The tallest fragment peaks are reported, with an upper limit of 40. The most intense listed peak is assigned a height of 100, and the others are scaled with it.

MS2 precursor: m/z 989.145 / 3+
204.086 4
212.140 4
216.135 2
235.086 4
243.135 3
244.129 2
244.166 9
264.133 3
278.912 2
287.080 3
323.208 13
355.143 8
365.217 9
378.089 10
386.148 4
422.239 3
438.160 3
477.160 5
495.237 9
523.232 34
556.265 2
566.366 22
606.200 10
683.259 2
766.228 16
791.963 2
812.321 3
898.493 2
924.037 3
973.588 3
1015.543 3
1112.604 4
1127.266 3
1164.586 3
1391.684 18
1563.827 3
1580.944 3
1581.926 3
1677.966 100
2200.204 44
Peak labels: 244.166 y2 +PK, 566.366 y5 +PPK, 973.588 y8 +FLF, 1580.944 y15, 1677.966 y16 +P, 2200.204 y21, 378.089 b2 +[+57.0215]-C[+57.0215]C[+57.0215], 477.160 b3 +V, 606.200 b4 +E, 766.228 b5 +C[+57.0215], 323.208 internal-PPK, 355.143 internal-C[+57.0215]PP, 365.217 internal-APPV, 422.239 internal-PPVAG, 523.232 internal-PPC[+57.0215]PA
First choice: [+57.0215]-C[+57.0215]C[+57.0215]VEC[+57.0215]PPC[+57.0215]PAPPVAGPSVFLFPPKPK (low)

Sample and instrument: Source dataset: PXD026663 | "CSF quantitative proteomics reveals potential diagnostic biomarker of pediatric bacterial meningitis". Material from Homo sapiens was analysed. Protease: trypsin. Measured on Q Exactive. These are deconvoluted peaks, so an ion of higher charge, the precursor included, can appear at its 1+ m/z.